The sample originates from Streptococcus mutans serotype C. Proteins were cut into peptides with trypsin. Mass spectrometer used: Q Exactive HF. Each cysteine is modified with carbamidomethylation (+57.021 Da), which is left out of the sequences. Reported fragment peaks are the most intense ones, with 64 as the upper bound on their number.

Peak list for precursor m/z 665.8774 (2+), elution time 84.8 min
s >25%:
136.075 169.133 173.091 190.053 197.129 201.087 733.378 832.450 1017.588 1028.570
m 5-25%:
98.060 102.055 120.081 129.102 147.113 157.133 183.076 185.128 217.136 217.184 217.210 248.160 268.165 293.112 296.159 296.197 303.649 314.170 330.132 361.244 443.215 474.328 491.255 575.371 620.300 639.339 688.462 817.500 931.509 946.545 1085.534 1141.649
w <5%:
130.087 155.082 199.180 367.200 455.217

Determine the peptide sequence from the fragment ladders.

From precursor m/z 665.8774 and charge 2+, the neutral mass comes to 1329.740 Da.

y series, C-terminal residue first, counted from water plus a proton (19.018):
y1 147.113: +128.095 = K
y2 248.160: +101.047 = T
y3 361.244: +113.084 = L/I
y4 474.328: +113.084 = L/I
y5 575.371: +101.043 = T
y6 688.462: +113.091 = L/I
y7 817.500: +129.038 = E
y8 946.545: +129.045 = E
y9 1017.588: +71.043 = A
Taking the last y ion from MH+ leaves 313.16 = an open gap

b series (read from the N-terminus; start 1.007, a proton):
b2 201.087: +200.080 = maybe A + E; order not shown
b3 314.170: +113.083 = L/I

That gives {200.080}LAEELTLLTK; these steps do not settle the rest. L stands for leucine or isoleucine, which have the same mass.

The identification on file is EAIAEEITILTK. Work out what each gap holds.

EA weighs 200.080, for the gap of 200.080.
Total: 1329.739 Da calculated, 1329.740 Da from the precursor.

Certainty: 99%
Peaks accounted for: a1 at 102.055, y1-H2O at 129.102, y1-NH3 at 130.087, y1 at 147.113, a2 at 173.091, b2-H2O at 183.076, b2 at 201.087, y2 at 248.160, b3-H2O at 296.159, b3 at 314.170, y3 at 361.244, b4-H2O at 367.200, int(IAEE) at 443.215, y4 at 474.328, y5 at 575.371, y6 at 688.462, y7 at 817.500, y8 at 946.545, y9 at 1017.588